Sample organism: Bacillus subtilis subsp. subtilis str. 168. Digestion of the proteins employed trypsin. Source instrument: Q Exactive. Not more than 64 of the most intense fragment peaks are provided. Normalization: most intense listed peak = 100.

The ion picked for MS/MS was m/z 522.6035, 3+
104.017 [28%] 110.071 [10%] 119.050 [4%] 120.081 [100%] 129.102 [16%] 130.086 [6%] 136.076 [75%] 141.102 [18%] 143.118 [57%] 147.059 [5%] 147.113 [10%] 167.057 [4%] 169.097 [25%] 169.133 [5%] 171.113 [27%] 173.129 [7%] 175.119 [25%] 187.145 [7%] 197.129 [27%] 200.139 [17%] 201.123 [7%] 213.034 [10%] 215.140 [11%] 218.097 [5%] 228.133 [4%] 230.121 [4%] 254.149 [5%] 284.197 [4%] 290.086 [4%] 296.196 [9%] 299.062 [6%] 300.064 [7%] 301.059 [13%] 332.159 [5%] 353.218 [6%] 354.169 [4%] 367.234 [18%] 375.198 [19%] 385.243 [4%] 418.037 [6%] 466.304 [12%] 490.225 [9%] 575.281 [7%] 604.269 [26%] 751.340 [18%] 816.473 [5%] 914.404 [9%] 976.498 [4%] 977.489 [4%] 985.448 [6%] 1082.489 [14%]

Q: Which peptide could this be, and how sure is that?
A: AVITVPAYFNDAER, probability 0.99

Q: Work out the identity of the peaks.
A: 120.081: imm. F; 136.076: imm. Y; 143.118: a2; 171.113: b2; 197.129: int(VP); 604.269: y5; 175.119: y1; 169.097: int(PA); 375.198: y3; 751.340: y6; 367.234: b4-H2O; 141.102: int(PA-CO); 1082.489: y9; 466.304: b5-H2O; 215.140: int(IT); 490.225: y4; 914.404: y7; 173.129: int(TV-CO); 187.145: int(IT-CO); 201.123: int(TV); 332.159: int(PAY); 169.133: int(VP-CO); 385.243: b4; 284.197: b3

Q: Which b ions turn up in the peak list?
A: b2, b3 and b4.

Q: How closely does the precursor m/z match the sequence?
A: Using the theoretical m/z of 522.6035, one obtains an error of +0.1 ppm.